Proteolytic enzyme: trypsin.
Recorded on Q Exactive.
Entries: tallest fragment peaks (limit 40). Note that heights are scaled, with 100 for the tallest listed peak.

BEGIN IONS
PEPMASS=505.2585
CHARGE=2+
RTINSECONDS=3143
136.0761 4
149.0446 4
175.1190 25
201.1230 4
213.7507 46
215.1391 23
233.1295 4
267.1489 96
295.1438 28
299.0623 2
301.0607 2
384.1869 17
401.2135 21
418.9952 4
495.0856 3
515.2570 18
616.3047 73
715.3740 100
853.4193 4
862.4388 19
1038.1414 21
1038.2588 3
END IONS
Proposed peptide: FFVTNPER
ID confidence: 0.99
Calculated monoisotopic mass: 1008.5029 Da
Mass error: -0.4 ppm
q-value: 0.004
Observed mass: 1008.502 Da
Cleavage: one end was not made by the enzyme
Order not fixed by the main ion series: P6-E7
Peaks accounted for: 175.1190 y1, 401.2135 y3, 515.2570 y4, 616.3047 y5, 715.3740 y6, 862.4388 y7, 295.1438 b2, 384.1869 y3-NH3, 267.1489 a2, 201.1230 int(VT)